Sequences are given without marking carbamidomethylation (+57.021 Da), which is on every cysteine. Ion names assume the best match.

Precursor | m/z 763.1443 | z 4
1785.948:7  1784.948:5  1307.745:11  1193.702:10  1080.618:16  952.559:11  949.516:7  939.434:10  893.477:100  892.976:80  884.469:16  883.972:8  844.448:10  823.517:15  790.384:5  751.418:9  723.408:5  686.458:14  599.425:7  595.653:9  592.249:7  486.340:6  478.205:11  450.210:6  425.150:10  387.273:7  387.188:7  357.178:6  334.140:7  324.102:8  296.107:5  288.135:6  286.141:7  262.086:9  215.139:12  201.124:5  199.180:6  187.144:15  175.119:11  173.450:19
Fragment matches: y1 = 175.12; y3 = 387.27; y4 = 486.34; y5 = 599.43; y6 = 686.46; y7 = 823.52; y8 = 952.56; y9 = 1080.62; y10 = 1193.70; y11 = 1307.75; y13^2+ = 751.42; y15^2+ = 844.45; y16 = 1784.95; y16^2+ = 892.98; y16^3+ = 595.65; y17^2+ = 949.52; b2 = 215.14; b4 = 387.19; y16-H2O^2+ = 883.97; y16-NH3^2+ = 884.47; a2 = 187.14; internal VT = 201.12; internal TC = 262.09; internal N[+0.9840]GI = 286.14; internal CY-CO = 296.11; internal CY = 324.10; internal TCY = 425.15; internal PGEGH = 478.21; internal PGEGHN = 592.25; y16^2+ 13C = 893.48; y16 13C = 1785.95
Shortlist:
* LTN[+0.9840]GIEVTCYIPGEGHNLQEHSIVLVR, 85%
* LTNGIEVTCYIPGEGHNLQEHSIVLVR with an M+1 precursor, 10%
The 1 Da shift has two readings: isotope or deamidation.
Mods: deamidation on N3
Elemental formula: C133H213N37O43S
Monoisotopic mass: 3048.5339 Da
Explained intensity: 87%
Cleavages seen: 16 of 26
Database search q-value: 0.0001
Taxon: Fusobacterium nucleatum
Observed mass: 3048.548 Da
Residues whose order the peaks leave open: L1-T2, N3-G4, I5-Y10, G13-E14, G15-H16, L25-V26

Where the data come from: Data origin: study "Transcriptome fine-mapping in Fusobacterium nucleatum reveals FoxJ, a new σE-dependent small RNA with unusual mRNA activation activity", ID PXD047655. organism=Fusobacterium nucleatum subsp. nucleatum ATCC 23726. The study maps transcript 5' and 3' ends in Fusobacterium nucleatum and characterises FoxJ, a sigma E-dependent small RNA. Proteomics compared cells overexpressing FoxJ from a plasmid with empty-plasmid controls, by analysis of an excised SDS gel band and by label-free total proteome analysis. The sample: strain: ATCC 23726; material: cells; genome: NZ_CP028109.1. Peptides were produced with trypsin as the protease. Fragment spectra were generated by HCD and measured on Orbitrap Fusion.